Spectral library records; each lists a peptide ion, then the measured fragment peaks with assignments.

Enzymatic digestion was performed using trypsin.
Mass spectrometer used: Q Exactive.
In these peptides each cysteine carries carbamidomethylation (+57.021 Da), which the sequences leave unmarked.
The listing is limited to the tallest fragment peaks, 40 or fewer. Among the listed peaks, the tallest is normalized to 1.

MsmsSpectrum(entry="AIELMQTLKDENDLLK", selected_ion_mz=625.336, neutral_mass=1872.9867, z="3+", mz=[101.071, 102.055, 104.053, 110.071, 120.081, 129.102, 130.086, 136.075, 147.113, 149.074, 157.133, 173.128, 175.119, 185.128, 187.144, 197.128, 212.102, 215.139, 217.136, 243.133, 260.105, 260.196, 314.171, 356.163, 361.152, 474.145, 602.240, 650.839, 695.418, 724.366, 828.396, 846.419, 957.487, 960.473, 974.513, 1087.589, 1088.579, 1188.627, 1300.637, 1472.873], intensity=[0.066, 0.037, 0.135, 0.023, 0.063, 0.235, 0.107, 0.044, 0.180, 0.025, 1.000, 0.035, 0.040, 0.202, 0.047, 0.040, 0.024, 0.261, 0.020, 0.146, 0.094, 0.125, 0.025, 0.022, 0.026, 0.030, 0.035, 0.022, 0.051, 0.029, 0.046, 0.118, 0.023, 0.021, 0.108, 0.026, 0.047, 0.065, 0.020, 0.021], ion=["imm(Q)", "imm(E)", "imm(M)", "", "", "y1-H2O", "y1-NH3", "", "y1", "", "a2", "", "", "b2", "y3++", "int(TL-H2O)", "", "int(TL)", "", "int(IE)", "int(MQ)", "y2", "b3", "", "int(MQT)", "int(DEND)", "", "", "", "", "", "y7", "y8-NH3", "", "y8", "y9", "", "", "", ""])
Conf.: confident, 99%

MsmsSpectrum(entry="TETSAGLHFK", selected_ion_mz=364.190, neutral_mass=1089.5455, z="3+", mz=[84.045, 84.081, 86.097, 101.072, 102.056, 110.072, 116.071, 129.102, 130.086, 140.071, 143.082, 147.113, 158.081, 161.092, 168.066, 171.077, 185.092, 189.087, 203.103, 213.087, 231.098, 239.154, 257.140, 261.156, 285.135, 294.182, 308.172, 317.146, 336.695, 351.214, 379.209, 431.241, 438.247, 455.241, 466.242, 498.283, 526.279, 601.347, 672.382, 759.415], intensity=[0.326, 0.294, 0.235, 0.111, 0.234, 0.637, 0.147, 0.233, 0.144, 0.541, 0.160, 0.222, 0.102, 0.398, 0.241, 0.207, 0.369, 0.148, 1.000, 0.102, 0.284, 0.137, 0.107, 0.264, 0.246, 0.376, 0.361, 0.216, 0.123, 0.134, 0.226, 0.612, 0.108, 0.149, 0.188, 0.117, 0.178, 0.893, 0.749, 0.573], ion=["imm(E-H2O)", "imm(K-NH3)", "imm(L/I)", "", "imm(E)", "imm(H)", "", "y1-H2O", "y1-NH3", "", "", "y1", "", "int(TS-CO)", "", "int(TS-H2O)", "", "int(TS)", "a2", "b2-H2O", "b2", "", "int(HF-CO)", "", "int(HF)", "y2", "int(GLH)", "int(TSAG)", "y6++", "", "int(AGLH)", "y3", "", "int(GLHF)", "", "", "", "y5", "y6", "y7"])
Conf.: confident, 99%